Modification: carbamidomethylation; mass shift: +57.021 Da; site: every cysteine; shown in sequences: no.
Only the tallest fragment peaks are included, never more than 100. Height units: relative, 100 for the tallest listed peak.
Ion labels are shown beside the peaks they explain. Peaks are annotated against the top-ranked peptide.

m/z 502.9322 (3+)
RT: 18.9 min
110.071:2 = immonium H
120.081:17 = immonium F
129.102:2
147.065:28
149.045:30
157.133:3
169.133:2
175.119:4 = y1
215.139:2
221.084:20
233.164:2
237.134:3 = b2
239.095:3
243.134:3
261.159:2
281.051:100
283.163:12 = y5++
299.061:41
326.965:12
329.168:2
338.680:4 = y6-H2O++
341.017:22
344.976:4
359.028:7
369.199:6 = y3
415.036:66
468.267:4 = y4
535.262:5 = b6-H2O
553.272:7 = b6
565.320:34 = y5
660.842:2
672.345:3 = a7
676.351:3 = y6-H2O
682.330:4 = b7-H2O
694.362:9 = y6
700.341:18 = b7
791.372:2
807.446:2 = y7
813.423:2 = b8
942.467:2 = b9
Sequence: HVGGTTFLEPVGHR [0.99]
Elemental formula: C67H103N21O19
Mass error: +0.6 ppm
Explained intensity: 29%
Backbone bonds with an ion: 8 of 13
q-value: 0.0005
Stretches of unproven order: H1-V2, G3-T6, G12-H13

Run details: Sample details: material: biological traces on historical clothing; extract: SDS-PAGE single band, trypsin digest. Proteins were digested with trypsin. The instrument in this experiment was Orbitrap Astral.